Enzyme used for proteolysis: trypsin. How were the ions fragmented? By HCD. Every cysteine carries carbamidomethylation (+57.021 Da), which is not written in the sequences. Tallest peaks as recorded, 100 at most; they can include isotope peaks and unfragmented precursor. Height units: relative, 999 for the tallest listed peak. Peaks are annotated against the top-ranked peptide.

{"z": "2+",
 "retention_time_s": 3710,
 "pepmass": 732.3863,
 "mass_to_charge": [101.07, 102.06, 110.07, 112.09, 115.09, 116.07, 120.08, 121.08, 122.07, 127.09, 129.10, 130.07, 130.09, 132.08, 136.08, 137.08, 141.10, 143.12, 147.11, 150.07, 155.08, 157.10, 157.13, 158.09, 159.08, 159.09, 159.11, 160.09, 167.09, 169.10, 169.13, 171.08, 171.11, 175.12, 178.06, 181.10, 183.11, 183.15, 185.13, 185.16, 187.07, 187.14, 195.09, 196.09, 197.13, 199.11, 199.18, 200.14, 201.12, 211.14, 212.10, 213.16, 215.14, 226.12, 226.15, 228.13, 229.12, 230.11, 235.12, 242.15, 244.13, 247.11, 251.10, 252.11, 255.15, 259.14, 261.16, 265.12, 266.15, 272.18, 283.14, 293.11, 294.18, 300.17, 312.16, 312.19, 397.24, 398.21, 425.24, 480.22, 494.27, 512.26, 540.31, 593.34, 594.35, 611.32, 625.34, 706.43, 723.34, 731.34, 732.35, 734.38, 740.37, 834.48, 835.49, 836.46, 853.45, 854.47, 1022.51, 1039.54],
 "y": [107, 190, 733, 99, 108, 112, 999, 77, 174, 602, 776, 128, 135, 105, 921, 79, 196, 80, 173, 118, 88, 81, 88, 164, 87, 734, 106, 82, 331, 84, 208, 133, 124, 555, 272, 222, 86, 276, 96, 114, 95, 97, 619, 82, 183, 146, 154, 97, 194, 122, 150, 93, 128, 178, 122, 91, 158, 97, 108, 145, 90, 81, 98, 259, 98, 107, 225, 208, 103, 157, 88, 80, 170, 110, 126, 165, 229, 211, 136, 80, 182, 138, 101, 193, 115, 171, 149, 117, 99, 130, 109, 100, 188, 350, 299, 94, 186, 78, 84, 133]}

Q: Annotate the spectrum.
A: [(101.07, "immonium Q"), (110.07, "immonium H"), (129.10, "y1-H2O"), (130.09, "y1-NH3"), (147.11, "y1"), (159.09, "immonium W"), (160.09, "immonium W isotope"), (171.08, "a2"), (244.13, "y2-NH3"), (261.16, "y2"), (312.16, "b3"), (397.24, "a4"), (398.21, "y3"), (425.24, "b4"), (480.22, "int. DLNH"), (512.26, "y4"), (611.32, "b5"), (625.34, "y5"), (723.34, "y6-NH3"), (740.37, "y6"), (853.45, "y7"), (1022.51, "y8-NH3"), (1039.54, "y8")]

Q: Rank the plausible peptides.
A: [-17.0265]-QSLIWLDLNHNK, 99%

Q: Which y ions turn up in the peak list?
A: y1, y2, y3, y4, y5, y6, y7 and y8.

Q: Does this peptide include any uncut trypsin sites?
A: Missed sites: 0.

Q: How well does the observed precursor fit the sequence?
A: The calculated m/z comes out at 732.3857, for an error of +0.8 ppm.

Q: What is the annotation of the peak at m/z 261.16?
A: m/z 261.16 corresponds to y2, i.e. the last 2 residues (NK), charge 1+.